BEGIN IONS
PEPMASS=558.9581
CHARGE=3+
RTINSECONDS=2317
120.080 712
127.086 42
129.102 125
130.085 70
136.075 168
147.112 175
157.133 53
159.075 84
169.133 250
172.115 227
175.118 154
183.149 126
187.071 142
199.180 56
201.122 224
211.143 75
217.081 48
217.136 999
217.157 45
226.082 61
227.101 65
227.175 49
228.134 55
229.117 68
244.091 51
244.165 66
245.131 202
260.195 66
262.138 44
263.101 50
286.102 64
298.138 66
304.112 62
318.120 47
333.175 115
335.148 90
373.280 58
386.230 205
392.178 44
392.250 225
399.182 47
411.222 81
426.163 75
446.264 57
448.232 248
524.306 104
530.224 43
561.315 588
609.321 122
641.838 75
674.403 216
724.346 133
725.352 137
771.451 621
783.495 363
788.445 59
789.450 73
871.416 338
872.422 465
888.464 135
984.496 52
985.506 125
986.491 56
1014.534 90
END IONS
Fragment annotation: y1+ +R at 175.118, y2+ +C[+57.0215] at 335.148, y3+ +L at 448.232, y4+ +L at 561.315, y5+ +I at 674.403, y6+ +P at 771.451, y6++ at 386.230, y8+ +NE at 1014.534, b2+ +LM at 245.131, y2-NH3+ at 318.120, b5-H2O+ at 530.224, a2+ at 217.136, internal TDS-H2O at 286.102, internal TDS at 304.112
Leading candidate: LMTDSINEPILLC[+57.0215]R
Confidence: high
Alternatives: none in contention
PTMs: carbamidomethylation on C13
Chemical formula: C71H123N19O23S2
Mass error: +2.6 ppm
Matched intensity: 37%
Cleavages seen: 8 of 13
Order not fixed by the main ion series: L1-M2, T3-I6, N7-E8

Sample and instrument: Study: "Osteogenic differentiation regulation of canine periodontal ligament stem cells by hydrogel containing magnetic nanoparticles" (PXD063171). Origin (species): Canis lupus lupus. The study tests whether an injectable silk fibroin hydrogel containing magnetic nanohydroxyapatite and/or osteogenic growth peptide promotes osteogenic differentiation of canine periodontal ligament stem cells. Proteomics of cells cultured with the different hydrogel formulations was used to identify the signalling pathways involved. Digest: trypsin. Spectra were acquired on Q Exactive.